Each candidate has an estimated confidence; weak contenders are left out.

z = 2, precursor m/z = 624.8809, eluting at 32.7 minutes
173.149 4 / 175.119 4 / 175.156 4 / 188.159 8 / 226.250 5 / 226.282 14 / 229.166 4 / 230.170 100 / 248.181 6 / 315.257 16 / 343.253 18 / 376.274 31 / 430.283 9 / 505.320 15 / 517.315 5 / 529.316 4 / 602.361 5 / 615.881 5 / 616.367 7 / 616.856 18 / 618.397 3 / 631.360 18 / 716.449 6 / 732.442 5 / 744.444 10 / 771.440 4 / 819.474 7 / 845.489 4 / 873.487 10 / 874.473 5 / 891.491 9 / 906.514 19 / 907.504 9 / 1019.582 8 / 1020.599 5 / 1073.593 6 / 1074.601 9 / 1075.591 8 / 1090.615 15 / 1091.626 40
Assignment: (tmt)-LSSNIEK(tmt) (about even); (tmt)-ISSNLEK(tmt) (about even)
Fragment assignments under the best match: 230.170 [intact tag] | 376.274 [y1] | 906.514 [y6] | 343.253 [b1] | 631.360 [b4] | 315.257 [a1] | 505.320 [y2] | 873.487 [b6] | 744.444 [b5] | 430.283 [b2] | 616.367 [precursor-NH3++] | 819.474 [y5] | 716.449 [a5] | 732.442 [y4] | 615.881 [precursor-H2O++] | 517.315 [b3] | 845.489 [a6] | 618.397 [y3]

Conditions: The sample under study is from Homo sapiens. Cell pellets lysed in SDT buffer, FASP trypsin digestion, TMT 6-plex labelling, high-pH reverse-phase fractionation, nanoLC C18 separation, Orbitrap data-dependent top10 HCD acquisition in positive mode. Recorded for this sample: strain: SaOS-2; material: osteosarcoma cells; tmt mix: MST4 overexpression and empty vector control, three replicates each. Enzyme: trypsin. MS/MS on Orbitrap Fusion, fragmentation by HCD.